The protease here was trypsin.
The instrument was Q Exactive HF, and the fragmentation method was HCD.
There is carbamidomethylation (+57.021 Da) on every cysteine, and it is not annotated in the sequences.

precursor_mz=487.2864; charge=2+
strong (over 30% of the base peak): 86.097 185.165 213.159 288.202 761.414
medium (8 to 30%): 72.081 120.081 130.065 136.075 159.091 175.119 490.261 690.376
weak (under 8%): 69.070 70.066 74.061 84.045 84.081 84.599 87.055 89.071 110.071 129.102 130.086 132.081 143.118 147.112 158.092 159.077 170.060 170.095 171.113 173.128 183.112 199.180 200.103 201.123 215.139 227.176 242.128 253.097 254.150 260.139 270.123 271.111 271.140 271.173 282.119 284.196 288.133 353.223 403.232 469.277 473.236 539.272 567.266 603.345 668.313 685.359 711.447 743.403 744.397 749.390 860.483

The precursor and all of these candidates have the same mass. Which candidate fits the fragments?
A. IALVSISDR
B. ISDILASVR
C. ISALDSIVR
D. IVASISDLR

Answer: D
Matching b and y ions: 3 for A, 3 for B, 3 for C and 10 for D.

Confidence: 0.99
Fragment annotation:
| m/z | ion |
|---|---|
| 86.097 | immonium L/I |
| 185.165 | a2 |
| 761.414 | y7 |
| 288.202 | y2 |
| 213.159 | b2 |
| 72.081 | immonium V |
| 690.376 | y6 |
| 490.261 | y4 |
| 175.119 | y1 |
| 860.483 | y8 |
| 603.345 | y5 |
| 284.196 | b3 |
| 743.403 | y7-18 |
| 143.118 | internal VA-28 |
| 171.113 | internal VA |
| 173.128 | internal SI-28 |
| 201.123 | internal SI |
| 271.173 | y2-17 |
| 159.077 | internal AS |
| 158.092 | y1-17 |
| 473.236 | y4-17 |
| 403.232 | y3 |
| 183.112 | internal SI-18 |